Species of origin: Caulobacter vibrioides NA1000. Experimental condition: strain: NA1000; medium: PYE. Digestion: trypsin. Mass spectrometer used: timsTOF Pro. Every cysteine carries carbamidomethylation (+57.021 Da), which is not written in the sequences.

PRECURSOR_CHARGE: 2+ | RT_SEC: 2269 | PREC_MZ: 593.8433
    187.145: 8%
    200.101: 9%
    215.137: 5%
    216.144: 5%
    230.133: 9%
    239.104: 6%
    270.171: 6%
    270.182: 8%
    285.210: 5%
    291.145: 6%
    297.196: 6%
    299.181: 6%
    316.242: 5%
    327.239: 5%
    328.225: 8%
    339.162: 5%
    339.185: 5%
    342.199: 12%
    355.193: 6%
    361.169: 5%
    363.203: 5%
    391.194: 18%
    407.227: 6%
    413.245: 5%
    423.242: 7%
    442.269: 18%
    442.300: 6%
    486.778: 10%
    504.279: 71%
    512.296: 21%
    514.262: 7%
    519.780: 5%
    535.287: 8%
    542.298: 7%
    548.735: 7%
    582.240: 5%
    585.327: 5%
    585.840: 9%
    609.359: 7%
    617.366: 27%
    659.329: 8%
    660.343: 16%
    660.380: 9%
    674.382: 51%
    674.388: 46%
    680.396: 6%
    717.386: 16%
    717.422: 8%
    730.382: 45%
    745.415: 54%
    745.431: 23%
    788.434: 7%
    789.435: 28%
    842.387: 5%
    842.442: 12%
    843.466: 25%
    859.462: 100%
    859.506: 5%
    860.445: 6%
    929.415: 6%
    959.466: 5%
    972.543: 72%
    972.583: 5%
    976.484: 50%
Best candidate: TLLNAGIITDR - firm, 99%
Mods: none; Molecular formula: C51H91N15O17; Theoretical neutral mass: 1185.6717 Da; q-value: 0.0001; Source protein: Ferritin-like superfamily protein (CCNA_03593, A0A0H3CDI1); Location: 313-323; Neutral mass: 1185.672 Da
Annotated peaks: y3+ at 391.194, y4+ at 504.279, y5+ at 617.366, y6+ at 674.382, y7+ at 745.415, y8+ at 859.462, y9+ at 972.543, y9++ at 486.778, b2+ at 215.137, b3+ at 328.225, b4+ at 442.269, y8-NH3+ at 842.442, a2+ at 187.145, prec-NH3++ at 585.327